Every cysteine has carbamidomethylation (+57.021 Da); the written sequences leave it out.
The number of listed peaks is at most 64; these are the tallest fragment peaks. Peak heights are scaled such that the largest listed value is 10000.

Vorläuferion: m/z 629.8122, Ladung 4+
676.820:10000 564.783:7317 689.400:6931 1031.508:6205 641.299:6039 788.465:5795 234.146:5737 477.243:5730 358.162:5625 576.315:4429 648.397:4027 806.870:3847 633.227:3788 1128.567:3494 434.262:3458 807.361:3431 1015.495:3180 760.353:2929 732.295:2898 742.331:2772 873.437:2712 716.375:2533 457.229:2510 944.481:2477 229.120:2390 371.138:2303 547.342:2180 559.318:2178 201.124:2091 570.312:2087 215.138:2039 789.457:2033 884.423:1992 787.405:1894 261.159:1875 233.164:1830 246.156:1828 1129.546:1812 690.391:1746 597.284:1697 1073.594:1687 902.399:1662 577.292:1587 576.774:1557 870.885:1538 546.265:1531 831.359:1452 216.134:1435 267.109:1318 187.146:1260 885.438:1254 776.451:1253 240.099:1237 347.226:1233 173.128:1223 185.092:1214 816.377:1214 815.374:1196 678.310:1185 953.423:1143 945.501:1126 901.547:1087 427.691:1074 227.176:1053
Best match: MRDDDVVAIHEAMEQQTISISK
Probability: 99%
Modified residues: none | Chemical formula: C104H174N30O38S2 | Precursor error: +6.0 ppm | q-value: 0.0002
Peak annotations: 676.820 -> b12++, 641.299 -> b11++, 234.146 -> y2, 648.397 -> y6, 806.870 -> b14++, 633.227 -> b5, 434.262 -> y4, 1015.495 -> b9, 732.295 -> b6, 742.331 -> b13++, 547.342 -> y5, 902.399 -> b8, 576.774 -> b10++, 870.885 -> b15++, 831.359 -> b7, 216.134 -> y2-H2O, 776.451 -> y7, 347.226 -> y3
Probably co-isolated: IDEIVLVGGSTR, charge 2, m/z 629.86; its peaks: 229.120 -> b2, 358.162 -> b3, 477.243 -> y5, 570.312 -> b5, 788.465 -> y8, 901.547 -> y9

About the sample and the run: Recorded for this sample: organism: Plasmodium falciparum; strain: NF54; extract: streptavidin pull-down of biotinylated proteins; method: nanoLC-MS/MS Orbitrap Exploris 480 DDA positive mode. The proteins were cleaved with trypsin. Method used for fragmentation: HCD.